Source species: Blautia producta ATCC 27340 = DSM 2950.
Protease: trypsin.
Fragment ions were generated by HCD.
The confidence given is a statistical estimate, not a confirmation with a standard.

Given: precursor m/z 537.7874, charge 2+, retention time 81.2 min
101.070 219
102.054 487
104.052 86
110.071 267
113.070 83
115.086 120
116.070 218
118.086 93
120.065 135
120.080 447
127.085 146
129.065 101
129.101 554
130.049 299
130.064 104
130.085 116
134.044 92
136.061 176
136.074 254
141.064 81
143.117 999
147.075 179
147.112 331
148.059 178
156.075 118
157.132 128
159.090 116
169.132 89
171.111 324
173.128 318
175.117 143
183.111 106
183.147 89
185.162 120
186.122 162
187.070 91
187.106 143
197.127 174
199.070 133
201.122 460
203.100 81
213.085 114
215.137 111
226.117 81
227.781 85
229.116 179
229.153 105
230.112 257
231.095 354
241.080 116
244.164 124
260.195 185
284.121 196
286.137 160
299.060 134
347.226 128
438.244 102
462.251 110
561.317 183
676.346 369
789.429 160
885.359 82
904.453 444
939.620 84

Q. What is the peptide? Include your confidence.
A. GLDLDVDSLK
Chance of being right: 99%

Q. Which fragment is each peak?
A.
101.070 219 n/a
102.054 487 n/a
104.052 86 n/a
110.071 267 n/a
113.070 83 n/a
115.086 120 n/a
116.070 218 n/a
118.086 93 n/a
120.065 135 n/a
120.080 447 n/a
127.085 146 n/a
129.065 101 n/a
129.101 554 y1-H2O
130.049 299 n/a
130.064 104 n/a
130.085 116 y1-NH3
134.044 92 n/a
136.061 176 n/a
136.074 254 n/a
141.064 81 n/a
143.117 999 a2
147.075 179 n/a
147.112 331 y1
148.059 178 n/a
156.075 118 n/a
157.132 128 n/a
159.090 116 n/a
169.132 89 n/a
171.111 324 b2
173.128 318 n/a
175.117 143 n/a
183.111 106 n/a
183.147 89 n/a
185.162 120 n/a
186.122 162 n/a
187.070 91 n/a
187.106 143 n/a
197.127 174 n/a
199.070 133 n/a
201.122 460 n/a
203.100 81 n/a
213.085 114 n/a
215.137 111 n/a
226.117 81 n/a
227.781 85 n/a
229.116 179 n/a
229.153 105 n/a
230.112 257 n/a
231.095 354 n/a
241.080 116 n/a
244.164 124 n/a
260.195 185 y2
284.121 196 n/a
286.137 160 b3
299.060 134 n/a
347.226 128 y3
438.244 102 n/a
462.251 110 y4
561.317 183 y5
676.346 369 y6
789.429 160 y7
885.359 82 n/a
904.453 444 y8
939.620 84 n/a